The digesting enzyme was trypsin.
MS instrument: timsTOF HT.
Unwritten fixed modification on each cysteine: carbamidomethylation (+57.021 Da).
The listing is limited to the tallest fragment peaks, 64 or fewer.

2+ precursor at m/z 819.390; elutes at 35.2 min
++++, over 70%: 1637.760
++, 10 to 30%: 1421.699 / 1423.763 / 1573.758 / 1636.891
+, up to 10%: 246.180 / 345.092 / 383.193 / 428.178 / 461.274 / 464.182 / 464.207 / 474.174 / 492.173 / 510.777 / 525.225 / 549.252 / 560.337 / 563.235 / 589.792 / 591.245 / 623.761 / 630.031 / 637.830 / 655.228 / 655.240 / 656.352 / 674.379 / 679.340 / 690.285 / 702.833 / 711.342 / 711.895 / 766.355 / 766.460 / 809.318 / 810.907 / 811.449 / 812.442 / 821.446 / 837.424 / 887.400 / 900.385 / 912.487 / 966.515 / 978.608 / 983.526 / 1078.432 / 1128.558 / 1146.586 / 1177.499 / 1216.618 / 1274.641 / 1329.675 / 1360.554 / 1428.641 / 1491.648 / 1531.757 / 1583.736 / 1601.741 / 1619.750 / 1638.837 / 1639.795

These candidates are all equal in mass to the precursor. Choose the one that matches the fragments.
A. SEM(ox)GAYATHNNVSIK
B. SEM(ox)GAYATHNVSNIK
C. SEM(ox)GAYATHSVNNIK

SEM(ox)GAYATHNVSNIK, option B.

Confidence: near certain, 99%
Labelled peaks: precursor 1637.760, y13 1421.699, y13++ 711.342, y8 912.487, y10 1146.586, y4 461.274, y7 811.449, y9 983.526, y6 674.379, y12 1274.641, y5 560.337, b13-H2O 1360.554, b5 492.173, b14 1491.648, b6 655.240, b11 1177.499, y13-NH3++ 702.833, b10 1078.432, y12++ 637.830, b5-H2O 474.174, a5 464.182, y10-H2O 1128.558, b8-H2O 809.318, b12-H2O++ 623.761, y9-NH3 966.515, b5-CH4SO 428.178, b9-CH4SO 900.385